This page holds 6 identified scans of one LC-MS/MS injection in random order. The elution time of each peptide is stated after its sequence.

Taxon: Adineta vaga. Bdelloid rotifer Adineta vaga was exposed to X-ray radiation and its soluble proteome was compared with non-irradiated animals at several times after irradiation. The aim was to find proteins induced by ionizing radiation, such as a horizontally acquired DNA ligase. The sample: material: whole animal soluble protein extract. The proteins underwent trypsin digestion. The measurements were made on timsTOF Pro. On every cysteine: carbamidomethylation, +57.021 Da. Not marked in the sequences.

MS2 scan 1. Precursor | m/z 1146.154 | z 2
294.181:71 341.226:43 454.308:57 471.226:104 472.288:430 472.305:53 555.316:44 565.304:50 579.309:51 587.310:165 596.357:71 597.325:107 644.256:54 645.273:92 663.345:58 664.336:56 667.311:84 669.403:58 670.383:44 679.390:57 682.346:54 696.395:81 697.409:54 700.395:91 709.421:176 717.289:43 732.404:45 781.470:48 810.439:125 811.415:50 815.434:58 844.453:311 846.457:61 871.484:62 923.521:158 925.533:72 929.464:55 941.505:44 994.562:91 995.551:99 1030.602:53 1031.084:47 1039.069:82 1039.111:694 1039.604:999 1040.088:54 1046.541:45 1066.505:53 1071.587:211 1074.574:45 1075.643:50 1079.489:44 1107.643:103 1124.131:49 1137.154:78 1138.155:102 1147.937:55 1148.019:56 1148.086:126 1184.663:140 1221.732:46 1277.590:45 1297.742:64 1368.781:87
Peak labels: y4 (472.288), y5 (587.310), y6 (700.395), y8 (844.453), y10 (1071.587), y11 (1184.663), y12 (1297.742), y13 (1368.781), y20++ (1039.111), b7 (696.395), b8 (810.439), b9 (923.521), b10 (994.562), b11 (1107.643), y20-NH3++ (1030.602), b6-H2O (565.304), prec-H2O++ (1137.154), y20++ M+1 (1039.604)
Call: DVPGTLLNIALLNLGSLDPSLR, very high, 99%
Eluted at 102.6 min

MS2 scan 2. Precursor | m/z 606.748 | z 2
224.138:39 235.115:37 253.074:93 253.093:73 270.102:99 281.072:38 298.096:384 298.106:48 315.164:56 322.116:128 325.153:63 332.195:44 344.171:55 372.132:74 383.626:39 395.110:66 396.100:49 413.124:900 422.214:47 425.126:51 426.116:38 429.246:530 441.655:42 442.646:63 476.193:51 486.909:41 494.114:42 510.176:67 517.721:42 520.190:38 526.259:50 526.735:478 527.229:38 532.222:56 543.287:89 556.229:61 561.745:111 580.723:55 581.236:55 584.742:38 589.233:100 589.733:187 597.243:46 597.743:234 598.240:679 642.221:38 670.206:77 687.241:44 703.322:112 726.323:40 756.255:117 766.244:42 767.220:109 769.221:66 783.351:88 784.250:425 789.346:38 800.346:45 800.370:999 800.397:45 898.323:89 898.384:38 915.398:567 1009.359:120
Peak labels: y3 (332.195), y4 (429.246), y5 (543.287), y6 (703.322), y7 (800.370), y8 (915.398), y9++ (526.735), b2 (298.096), b3 (413.124), b4 (510.176), b5 (670.206), b6 (784.250), b8 (1009.359), y3-NH3 (315.164), y5-NH3 (526.259), y7-NH3 (783.351), y9-H2O++ (517.721), b3-H2O (395.110), b6-H2O (766.244), b6-NH3 (767.220), b6-H2O++ (383.626), a2 (270.102), a6 (756.255), prec-H2O++ (597.743), prec-NH3++ (598.240), internal-HD (253.093), internal-PCN (372.132), internal-PCNPQ (597.243)
Call: CHDPCNPQGK, very high, 99%
Eluted at 0.6 min

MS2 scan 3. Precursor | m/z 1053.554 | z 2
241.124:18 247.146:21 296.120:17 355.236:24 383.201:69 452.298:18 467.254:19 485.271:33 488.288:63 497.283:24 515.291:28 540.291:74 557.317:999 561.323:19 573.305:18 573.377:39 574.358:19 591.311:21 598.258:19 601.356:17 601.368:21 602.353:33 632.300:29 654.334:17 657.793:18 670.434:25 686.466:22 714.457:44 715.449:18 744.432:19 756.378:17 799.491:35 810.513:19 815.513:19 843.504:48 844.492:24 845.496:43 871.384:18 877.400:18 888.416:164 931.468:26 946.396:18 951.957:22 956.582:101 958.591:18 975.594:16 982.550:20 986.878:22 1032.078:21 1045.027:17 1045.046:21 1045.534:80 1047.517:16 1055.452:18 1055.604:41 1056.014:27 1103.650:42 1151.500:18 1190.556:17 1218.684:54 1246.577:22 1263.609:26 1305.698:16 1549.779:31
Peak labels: y4 (557.317), y7 (888.416), y10 (1263.609), y10++ (632.300), b2 (247.146), b4 (488.288), b5 (601.368), b6 (714.457), b7 (843.504), b8 (956.582), b9 (1103.650), b10 (1218.684), b11 (1305.698), b13 (1549.779), y4-NH3 (540.291), y5-H2O (654.334), y7-NH3 (871.384), y10-NH3 (1246.577), a5 (573.377), prec-NH3++ (1045.027), internal-LQL (355.236)
Call: FVLQLLELFDSEDPRER, very high, 99%
Eluted at 95.6 min

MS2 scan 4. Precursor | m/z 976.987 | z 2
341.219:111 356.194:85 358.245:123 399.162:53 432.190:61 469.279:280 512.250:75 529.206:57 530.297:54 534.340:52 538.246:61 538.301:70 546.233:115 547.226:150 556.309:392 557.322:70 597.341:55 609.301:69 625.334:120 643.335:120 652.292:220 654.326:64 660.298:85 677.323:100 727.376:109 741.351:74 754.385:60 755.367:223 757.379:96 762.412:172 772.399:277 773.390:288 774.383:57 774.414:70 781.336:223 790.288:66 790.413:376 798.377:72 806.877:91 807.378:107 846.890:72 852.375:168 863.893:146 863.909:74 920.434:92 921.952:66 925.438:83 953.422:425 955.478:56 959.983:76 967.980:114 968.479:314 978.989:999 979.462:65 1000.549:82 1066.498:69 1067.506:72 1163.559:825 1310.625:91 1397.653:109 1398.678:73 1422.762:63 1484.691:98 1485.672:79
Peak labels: y4 (538.246), y5 (652.292), y6 (781.336), y7 (852.375), y8 (953.422), y9 (1066.498), y10 (1163.559), y11 (1310.625), y12 (1397.653), y13 (1484.691), y14++ (806.877), y15++ (863.893), y16++ (920.434), b3 (341.219), b4 (469.279), b5 (556.309), b6 (643.335), b7 (790.413), b9 (1000.549), y14-NH3++ (798.377), b5-H2O (538.301), b6-H2O (625.334), b7-H2O (772.399), b7-NH3 (773.390), b13-NH3 (1398.678), a7 (762.412), prec-H2O++ (967.980), prec-NH3++ (968.479), internal-LNQ (356.194), y14++ M+1 (807.378), y9 M+1 (1067.506)
Call: ILNQSSFPITAENDFEK, very high, 99%
Eluted at 64.4 min

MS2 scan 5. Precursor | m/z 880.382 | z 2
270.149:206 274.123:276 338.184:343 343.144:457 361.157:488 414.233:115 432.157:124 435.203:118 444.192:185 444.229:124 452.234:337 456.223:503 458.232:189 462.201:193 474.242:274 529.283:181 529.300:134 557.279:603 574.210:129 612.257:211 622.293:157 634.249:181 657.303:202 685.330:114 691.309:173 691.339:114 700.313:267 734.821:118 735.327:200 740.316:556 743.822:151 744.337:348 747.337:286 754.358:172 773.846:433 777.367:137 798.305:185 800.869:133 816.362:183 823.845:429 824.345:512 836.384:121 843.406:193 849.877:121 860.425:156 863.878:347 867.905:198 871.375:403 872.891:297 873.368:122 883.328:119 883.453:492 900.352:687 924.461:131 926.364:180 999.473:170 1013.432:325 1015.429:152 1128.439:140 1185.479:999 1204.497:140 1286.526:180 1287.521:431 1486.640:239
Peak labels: y2 (338.184), y3 (452.234), y4 (612.257), y5 (740.316), y6 (900.352), y7 (1013.432), y8 (1128.439), y9 (1185.479), y10 (1286.526), y11++ (700.313), y12 (1486.640), y12++ (743.822), y13++ (823.845), b2 (274.123), b3 (361.157), b4 (474.242), b7 (747.337), b8 (860.425), y3-NH3 (435.203), y6-NH3 (883.328), y11-H2O++ (691.309), y12-H2O++ (734.821), b3-H2O (343.144), b4-H2O (456.223), b5-H2O (557.279), prec-H2O++ (871.375), internal-CSLT (462.201), y12-H2O++ M+1 (735.327), y13++ M+1 (824.345)
Call: ICSLTGDLCQCNYR, very high, 99%
Eluted at 44.1 min

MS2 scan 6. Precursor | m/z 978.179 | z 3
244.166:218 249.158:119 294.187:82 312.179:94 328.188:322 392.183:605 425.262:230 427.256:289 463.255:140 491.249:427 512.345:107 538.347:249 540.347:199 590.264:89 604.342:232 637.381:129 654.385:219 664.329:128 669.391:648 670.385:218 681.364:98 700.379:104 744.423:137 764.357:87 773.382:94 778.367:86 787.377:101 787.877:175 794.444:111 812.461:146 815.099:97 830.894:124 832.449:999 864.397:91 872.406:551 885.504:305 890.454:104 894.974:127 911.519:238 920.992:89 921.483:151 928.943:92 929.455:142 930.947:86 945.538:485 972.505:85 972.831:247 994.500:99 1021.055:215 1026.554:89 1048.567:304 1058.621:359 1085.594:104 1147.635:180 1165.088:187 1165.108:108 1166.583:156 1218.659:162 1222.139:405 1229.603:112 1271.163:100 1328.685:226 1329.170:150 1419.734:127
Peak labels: y2 (312.179), y3 (425.262), y4 (538.347), y5 (669.391), y6 (832.449), y7 (945.538), y8 (1058.621), y12++ (744.423), y15++ (920.992), y17++ (1021.055), y19++ (1165.088), y21++ (1271.163), y22++ (1328.685), b3 (392.183), b4 (491.249), b5 (604.342), b6 (764.357), b10 (1229.603), b13++ (787.377), b14++ (830.894), b17++ (994.500), b13-H2O++ (778.367), b15-H2O++ (872.406), b16-H2O++ (928.943), b16-NH3++ (929.455), a2 (249.158), a4 (463.255), prec-NH3+++ (972.505), internal-DVL (328.188), b13++ M+1 (787.877)
Call: LYDVLCQTVHTDQSTLLLYMLLHR, very high, 99%
Eluted at 94.0 min